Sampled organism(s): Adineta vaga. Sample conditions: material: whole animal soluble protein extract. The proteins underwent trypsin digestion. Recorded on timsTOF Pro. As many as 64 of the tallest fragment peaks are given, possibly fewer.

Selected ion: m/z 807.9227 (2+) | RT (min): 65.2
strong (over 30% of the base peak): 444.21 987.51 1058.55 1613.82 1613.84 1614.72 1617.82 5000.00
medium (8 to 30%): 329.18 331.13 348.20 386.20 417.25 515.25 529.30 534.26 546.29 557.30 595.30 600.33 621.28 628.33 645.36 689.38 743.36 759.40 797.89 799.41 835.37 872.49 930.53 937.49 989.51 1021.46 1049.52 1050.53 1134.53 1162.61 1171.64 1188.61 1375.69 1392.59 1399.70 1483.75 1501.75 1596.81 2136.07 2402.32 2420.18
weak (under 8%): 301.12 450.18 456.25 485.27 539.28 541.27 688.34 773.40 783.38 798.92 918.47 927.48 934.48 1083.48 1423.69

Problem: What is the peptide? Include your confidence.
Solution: LTNDIADLNVELER
How sure: confident, 99%
Also possible: none

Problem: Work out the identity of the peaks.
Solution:
b3+: 329.18
TND internal: 331.13
y3+: 417.25
b4+: 444.21
a5+: 529.30
b5-H2O+: 539.28
y4+: 546.29
b5+: 557.30
b6+: 628.33
y5+: 645.36
b7+: 743.36
y6+: 759.40
prec-H2O++: 798.92
prec-NH3++: 799.41
y7+: 872.49
y8+: 987.51
y9+: 1058.55
y10+: 1171.64
b13-NH3+: 1423.69
y13-H2O+: 1483.75
y13+: 1501.75

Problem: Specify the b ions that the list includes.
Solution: b3, b4, b5, b6 and b7.

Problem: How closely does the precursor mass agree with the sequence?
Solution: The calculated m/z is 807.9203, so the error is +3.0 ppm.

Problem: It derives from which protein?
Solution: Myosin heavy chain (KXQ929_LOCUS11227, A0A818UV41, Adineta steineri), residues 1453 to 1466; the same sequence is also encoded elsewhere (other genes: 5).

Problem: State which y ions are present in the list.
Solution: y3, y4, y5, y6, y7, y8, y9, y10 and y13.